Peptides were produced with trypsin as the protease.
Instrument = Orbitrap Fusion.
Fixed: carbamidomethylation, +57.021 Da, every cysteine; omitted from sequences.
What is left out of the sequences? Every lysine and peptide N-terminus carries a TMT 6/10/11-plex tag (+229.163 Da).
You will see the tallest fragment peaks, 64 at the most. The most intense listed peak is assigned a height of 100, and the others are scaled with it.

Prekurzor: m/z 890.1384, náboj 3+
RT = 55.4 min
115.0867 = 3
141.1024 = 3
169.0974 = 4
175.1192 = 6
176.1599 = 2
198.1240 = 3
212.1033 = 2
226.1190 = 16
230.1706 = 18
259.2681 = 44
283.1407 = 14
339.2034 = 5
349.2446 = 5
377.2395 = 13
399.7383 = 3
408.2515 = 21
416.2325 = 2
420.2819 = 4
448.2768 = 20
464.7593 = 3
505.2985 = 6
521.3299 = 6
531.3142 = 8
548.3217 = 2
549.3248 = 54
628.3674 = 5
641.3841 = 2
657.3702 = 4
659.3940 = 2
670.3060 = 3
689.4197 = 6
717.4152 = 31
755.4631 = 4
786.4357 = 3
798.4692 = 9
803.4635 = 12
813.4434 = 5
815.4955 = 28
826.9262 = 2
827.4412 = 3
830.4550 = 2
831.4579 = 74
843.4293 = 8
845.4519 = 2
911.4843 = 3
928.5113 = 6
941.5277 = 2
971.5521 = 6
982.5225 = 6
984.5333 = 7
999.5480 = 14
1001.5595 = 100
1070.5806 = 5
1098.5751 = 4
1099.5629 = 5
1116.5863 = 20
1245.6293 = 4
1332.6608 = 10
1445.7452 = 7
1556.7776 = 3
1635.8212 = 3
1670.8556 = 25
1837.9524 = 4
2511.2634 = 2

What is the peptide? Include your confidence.
FATPANPAPQLSENGEPGKER (very high)

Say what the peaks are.
int PA-CO 141.1024
int PA 169.0974
y1 175.1192
int PQ-CO 198.1240
int NP 212.1033
int PQ 226.1190
whole tag 230.1706
int PAN 283.1407
int PQL 339.2034
a1 349.2446
b1 377.2395
y5-NH3²⁺ 399.7383
y5²⁺ 408.2515
a2 420.2819
b2 448.2768
a3 521.3299
b3-H2O 531.3142
b3 549.3248
b4-H2O 628.3674
int EPGK 641.3841
a5 689.4197
b5 717.4152
y5-NH3 798.4692
a6 803.4635
b6-H2O 813.4434
y5 815.4955
y13-NH3²⁺ 826.9262
b6 831.4579
b7-NH3 911.4843
b7 928.5113
a8 971.5521
b8-NH3 982.5225
y7-NH3 984.5333
b8 999.5480
y7 1001.5595
y8-NH3 1098.5751
y15 1837.9524

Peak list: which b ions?
b1, b2, b3, b5, b6, b7 and b8.

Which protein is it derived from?
GTPase Obg (obg, P20964), residues 129 to 149.

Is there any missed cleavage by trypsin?
n = 1; after K19.